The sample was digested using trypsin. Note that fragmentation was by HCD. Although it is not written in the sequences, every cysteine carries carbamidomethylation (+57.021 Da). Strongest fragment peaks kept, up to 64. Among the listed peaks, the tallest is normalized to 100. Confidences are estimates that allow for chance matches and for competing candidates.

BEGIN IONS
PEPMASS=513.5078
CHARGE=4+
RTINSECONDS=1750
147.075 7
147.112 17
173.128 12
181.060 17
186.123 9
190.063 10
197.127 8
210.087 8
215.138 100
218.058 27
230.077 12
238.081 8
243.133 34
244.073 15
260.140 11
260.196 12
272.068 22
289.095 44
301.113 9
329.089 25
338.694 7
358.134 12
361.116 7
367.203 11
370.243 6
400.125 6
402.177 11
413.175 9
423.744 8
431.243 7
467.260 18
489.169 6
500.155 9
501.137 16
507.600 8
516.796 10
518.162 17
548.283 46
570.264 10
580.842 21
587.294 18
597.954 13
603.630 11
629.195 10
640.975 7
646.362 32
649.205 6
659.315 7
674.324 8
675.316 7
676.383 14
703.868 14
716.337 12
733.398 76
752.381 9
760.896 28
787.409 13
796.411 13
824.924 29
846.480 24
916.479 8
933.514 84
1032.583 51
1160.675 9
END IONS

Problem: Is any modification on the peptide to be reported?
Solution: The answer is no.

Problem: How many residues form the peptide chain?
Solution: It has 18 residues.

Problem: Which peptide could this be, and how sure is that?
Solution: LECGANDMKVSLGKCQLK
Estimated confidence: 0.99

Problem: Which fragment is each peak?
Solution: 147.112 = y1 | 260.196 = y2 | 548.283 = y4 | 676.383 = y5 | 338.694 = y5²⁺ | 733.398 = y6 | 367.203 = y6²⁺ | 846.480 = y7 | 423.744 = y7²⁺ | 933.514 = y8 | 467.260 = y8²⁺ | 1032.583 = y9 | 516.796 = y9²⁺ | 1160.675 = y10 | 580.842 = y10²⁺ | 646.362 = y11²⁺ | 431.243 = y11³⁺ | 703.868 = y12²⁺ | 760.896 = y13²⁺ | 507.600 = y13³⁺ | 796.411 = y14²⁺ | 824.924 = y15²⁺ | 603.630 = y16³⁺ | 243.133 = b2 | 370.243 = y3-H2O | 916.479 = y8-NH3 | 787.409 = y14-H2O²⁺ | 215.138 = a2 | 186.123 = GK internal | 190.063 = CG-CO internal | 218.058 = CG internal | 230.077 = ND internal | 260.140 = MK internal | 289.095 = CQ internal | 301.113 = AND internal | 358.134 = GAND internal | 361.116 = NDM internal | 402.177 = CQL internal

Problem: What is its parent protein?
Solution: Uromodulin (UMOD, P07911), residues 333 to 350.